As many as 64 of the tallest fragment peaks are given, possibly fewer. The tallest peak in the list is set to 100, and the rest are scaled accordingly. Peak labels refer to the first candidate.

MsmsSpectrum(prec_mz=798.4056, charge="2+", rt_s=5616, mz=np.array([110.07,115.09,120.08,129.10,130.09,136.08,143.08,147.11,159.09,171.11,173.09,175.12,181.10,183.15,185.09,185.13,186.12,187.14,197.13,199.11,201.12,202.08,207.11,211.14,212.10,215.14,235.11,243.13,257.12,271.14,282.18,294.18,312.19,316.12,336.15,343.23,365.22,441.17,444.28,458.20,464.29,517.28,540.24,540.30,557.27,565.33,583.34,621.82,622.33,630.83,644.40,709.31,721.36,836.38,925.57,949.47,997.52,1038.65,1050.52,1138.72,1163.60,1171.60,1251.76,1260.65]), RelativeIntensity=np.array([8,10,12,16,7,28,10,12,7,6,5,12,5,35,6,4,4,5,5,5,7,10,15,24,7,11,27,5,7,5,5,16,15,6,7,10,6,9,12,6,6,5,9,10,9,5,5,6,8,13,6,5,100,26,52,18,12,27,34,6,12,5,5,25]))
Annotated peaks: 136.08 imm(Y) | 171.11 int(TP-CO) | 173.09 int(AT) | 175.12 y1 | 181.10 int(TP-H2O) | 183.15 int(PL-CO) | 187.14 int(LT-CO) | 197.13 int(LT-H2O) | 199.11 int(TP) | 207.11 a2 | 211.14 int(PL) | 212.10 int(PN) | 215.14 int(LT) | 235.11 b2 | 294.18 int(TPL-H2O) | 312.19 int(TPL) | 336.15 b3 | 540.30 int(PLTLD) | 621.82 y11-H2O++ | 622.33 y11-H2O++ iso1 | 630.83 y11++ | 721.36 y6 | 836.38 y7 | 949.47 y8 | 1050.52 y9 | 1163.60 y10 | 1260.65 y11
Candidate peptides:
  YATPLTLDPNTAYR - 99%
Modifications: none
Chemical formula: C72H110N18O23
Theoretical neutral mass: 1594.7991 Da
Cleavages seen: 8 of 13
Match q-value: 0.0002
Precursor neutral mass: 1594.797 Da
Stretches of unproven order: Y1-A2, P9-Y13
Probably mixed in: AANSNVLPLATVTPVK (2+, m/z 797.96): 143.08 b2 | 147.11 y1 | 257.12 b3 | 343.23 y3 | 444.28 y4 | 458.20 b5 | 557.27 b6 | 644.40 y6 | 925.57 y9 | 1038.65 y10 | 1251.76 y12

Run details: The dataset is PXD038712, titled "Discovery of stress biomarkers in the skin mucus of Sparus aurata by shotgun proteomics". Sample: Sparus aurata. Sample conditions: material: skin mucus; treatment: hypoxia. The enzyme used for digestion was trypsin. Instrument for these spectra: Q Exactive.